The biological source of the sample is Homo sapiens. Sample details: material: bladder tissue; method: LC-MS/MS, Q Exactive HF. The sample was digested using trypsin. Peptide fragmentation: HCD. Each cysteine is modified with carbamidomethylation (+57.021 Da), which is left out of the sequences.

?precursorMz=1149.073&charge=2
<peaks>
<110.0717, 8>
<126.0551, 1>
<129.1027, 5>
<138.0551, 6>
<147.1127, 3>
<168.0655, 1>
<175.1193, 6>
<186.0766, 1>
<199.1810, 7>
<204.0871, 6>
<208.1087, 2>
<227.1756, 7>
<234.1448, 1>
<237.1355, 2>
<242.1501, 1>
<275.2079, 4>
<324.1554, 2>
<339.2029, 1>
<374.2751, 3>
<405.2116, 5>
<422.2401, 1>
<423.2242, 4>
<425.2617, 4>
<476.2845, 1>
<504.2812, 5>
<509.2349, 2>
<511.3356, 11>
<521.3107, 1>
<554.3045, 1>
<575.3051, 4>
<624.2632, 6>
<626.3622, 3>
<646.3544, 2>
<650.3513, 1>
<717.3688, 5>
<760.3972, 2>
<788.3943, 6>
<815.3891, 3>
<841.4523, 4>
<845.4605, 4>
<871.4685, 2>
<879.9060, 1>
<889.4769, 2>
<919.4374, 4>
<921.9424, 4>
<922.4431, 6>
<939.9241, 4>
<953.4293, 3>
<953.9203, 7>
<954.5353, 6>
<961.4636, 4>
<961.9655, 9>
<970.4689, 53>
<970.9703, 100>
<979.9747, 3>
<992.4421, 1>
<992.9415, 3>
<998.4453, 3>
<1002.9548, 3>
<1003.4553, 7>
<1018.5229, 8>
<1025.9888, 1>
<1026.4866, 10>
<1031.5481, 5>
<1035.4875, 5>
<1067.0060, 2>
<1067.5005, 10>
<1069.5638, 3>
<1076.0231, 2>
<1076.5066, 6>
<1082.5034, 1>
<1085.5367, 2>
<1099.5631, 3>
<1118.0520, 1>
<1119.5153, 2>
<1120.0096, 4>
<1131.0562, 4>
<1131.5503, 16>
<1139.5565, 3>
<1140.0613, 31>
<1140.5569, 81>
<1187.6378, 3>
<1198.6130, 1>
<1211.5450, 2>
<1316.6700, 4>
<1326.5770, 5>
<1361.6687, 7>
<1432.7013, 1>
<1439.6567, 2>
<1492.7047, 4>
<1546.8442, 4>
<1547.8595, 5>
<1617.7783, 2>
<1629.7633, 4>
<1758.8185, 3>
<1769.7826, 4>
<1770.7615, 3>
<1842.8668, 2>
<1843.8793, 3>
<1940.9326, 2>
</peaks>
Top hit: QPLTVEHMYEDISQDHVKK (90%)
Modifications: none; Molecular formula: C100H157N27O33S; Theoretical neutral mass: 2296.1158 Da; Explained intensity: 57%; Measured neutral mass: 2296.131 Da; Order not shown by the fragments: Q1-L3, T4-V5, S13-Q14
Assignments: 110.07 imm H, 129.10 y1-H2O, 147.11 y1, 208.11 b2-H2O, 237.14 HV internal, 275.21 y2, 339.20 b3, 374.28 y3, 422.24 b4-H2O, 423.22 b4-NH3, 511.34 y4, 521.31 b5-H2O, 626.36 y5, 650.35 b6-H2O, 788.39 b7-NH3, 815.39 y13²⁺, 841.45 y7, 879.91 y14²⁺, 919.44 b8-NH3, 953.43 b16-H2O²⁺, 953.92 b16-NH3²⁺, 954.54 y8, 970.97 y16-H2O²⁺, 979.97 y16²⁺, 1002.95 b17-H2O²⁺, 1003.46 b17-NH3²⁺, 1067.01 b18-H2O²⁺, 1067.50 b18-NH3²⁺, 1069.56 y9, 1076.02 b18²⁺, 1082.50 b9-NH3, 1140.06 parent-H2O²⁺, 1140.56 parent-NH3²⁺, 1198.61 y10, 1211.55 b10-NH3, 1326.58 b11-NH3, 1361.67 y11, 1439.66 b12-NH3, 1492.70 y12, 1629.76 y13, 1758.82 y14, 1769.78 b15-NH3, 1940.93 y16-H2O